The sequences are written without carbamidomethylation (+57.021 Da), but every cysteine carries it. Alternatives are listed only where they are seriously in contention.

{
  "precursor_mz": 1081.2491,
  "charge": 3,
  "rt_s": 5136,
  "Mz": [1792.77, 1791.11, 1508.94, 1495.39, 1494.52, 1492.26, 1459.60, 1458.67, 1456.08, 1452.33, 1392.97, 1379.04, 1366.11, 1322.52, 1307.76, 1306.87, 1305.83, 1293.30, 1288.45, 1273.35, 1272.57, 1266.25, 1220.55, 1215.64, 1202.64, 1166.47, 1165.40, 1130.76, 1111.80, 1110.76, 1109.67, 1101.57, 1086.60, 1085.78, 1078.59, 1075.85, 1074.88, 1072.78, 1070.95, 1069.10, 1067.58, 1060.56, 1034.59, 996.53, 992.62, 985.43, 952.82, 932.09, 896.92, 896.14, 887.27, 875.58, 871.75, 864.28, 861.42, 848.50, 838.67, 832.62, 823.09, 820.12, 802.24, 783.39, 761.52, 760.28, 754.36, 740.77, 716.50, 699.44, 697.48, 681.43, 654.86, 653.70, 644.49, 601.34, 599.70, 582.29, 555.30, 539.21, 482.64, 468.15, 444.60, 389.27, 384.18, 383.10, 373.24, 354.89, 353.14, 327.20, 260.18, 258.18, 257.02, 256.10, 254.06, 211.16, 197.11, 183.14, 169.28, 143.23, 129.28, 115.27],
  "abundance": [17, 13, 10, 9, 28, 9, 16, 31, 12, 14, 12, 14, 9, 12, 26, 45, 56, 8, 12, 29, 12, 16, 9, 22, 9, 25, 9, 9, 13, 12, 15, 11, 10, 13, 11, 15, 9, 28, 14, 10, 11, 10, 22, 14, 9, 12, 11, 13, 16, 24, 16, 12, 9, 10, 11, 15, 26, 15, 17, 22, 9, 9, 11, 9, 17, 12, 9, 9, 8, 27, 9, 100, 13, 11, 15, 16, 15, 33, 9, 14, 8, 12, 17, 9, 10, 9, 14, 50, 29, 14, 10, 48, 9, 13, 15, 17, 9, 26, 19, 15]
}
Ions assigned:
260.18 y2 +LK
389.27 y3 +E
1109.67 y10
1305.83 y12 +PV
653.70 y12++
1791.11 y17
896.14 y17++
1101.57 y22++
1165.40 y23++ +K
1272.57 y25++ +DV
1458.67 y29++
996.53 y30+++ +A
143.23 b1 +[Carbamyl]-V
256.10 b2 +I
327.20 b3 +A
384.18 b4 +G
699.44 b7 +ESV
1202.64 b25++
1492.26 b30++
582.29 b6-H2O
681.43 b7-H2O
838.67 y7 or y16-H2O++
1110.76 y10 13C
1306.87 y12 13C
Peptide: [Carbamyl]-VIAGESVDVKPGNAAPIGSMPVGTIVHNVELK - 40%; else another sequence or form - 60%
Observed mass: 3240.725 Da

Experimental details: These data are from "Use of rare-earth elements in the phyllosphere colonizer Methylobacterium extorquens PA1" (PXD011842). The sample originates from Methylorubrum extorquens PA1. Conditions of this sample: strain: PA1; material: bacterial cells. The sample was digested using trypsin. Spectra from Orbitrap Fusion, fragmentation method HCD. The fragment scans are low resolution (about ±0.5 m/z).